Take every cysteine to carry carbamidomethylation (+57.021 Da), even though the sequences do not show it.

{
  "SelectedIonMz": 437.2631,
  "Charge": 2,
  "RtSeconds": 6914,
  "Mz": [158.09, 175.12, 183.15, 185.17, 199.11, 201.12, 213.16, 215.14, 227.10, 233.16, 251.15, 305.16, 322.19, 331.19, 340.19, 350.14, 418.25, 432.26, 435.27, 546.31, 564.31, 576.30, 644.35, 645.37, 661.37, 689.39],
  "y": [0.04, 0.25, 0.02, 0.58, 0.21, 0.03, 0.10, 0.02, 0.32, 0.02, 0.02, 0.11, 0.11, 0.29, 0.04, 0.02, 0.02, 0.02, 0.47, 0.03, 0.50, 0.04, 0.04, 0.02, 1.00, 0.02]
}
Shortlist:
1. IVPEIFR [very strong]
Mods: none | Precursor mass error: -0.4 ppm | Backbone bonds with an ion: 5 of 6 | Source protein: Fucoxanthin chlorophyll a/c light-harvesting protein, major type (Lhcf7, B8BX93) | Measured neutral mass: 872.512 Da
Explained peaks:
158.09 y1-NH3+
175.12 y1+
185.17 a2+
199.11 int PE-CO
213.16 b2+
227.10 int PE
305.16 y2-NH3+
322.19 y2+
331.19 y5++
340.19 int PEI
418.25 y3-NH3+
435.27 y3+
546.31 y4-H2O+
564.31 y4+
644.35 y5-NH3+
661.37 y5+

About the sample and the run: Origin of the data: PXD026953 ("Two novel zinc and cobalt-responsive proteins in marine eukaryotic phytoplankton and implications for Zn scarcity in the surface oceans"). Recorded for this sample: organism: Thalassiosira pseudonana; strain: CCMP1335; material: whole cells; treatment: cobalt added (no zinc); time: log phase; medium: EDTA-buffered trace metal seawater medium. The digestion used trypsin. Which instrument? Q Exactive.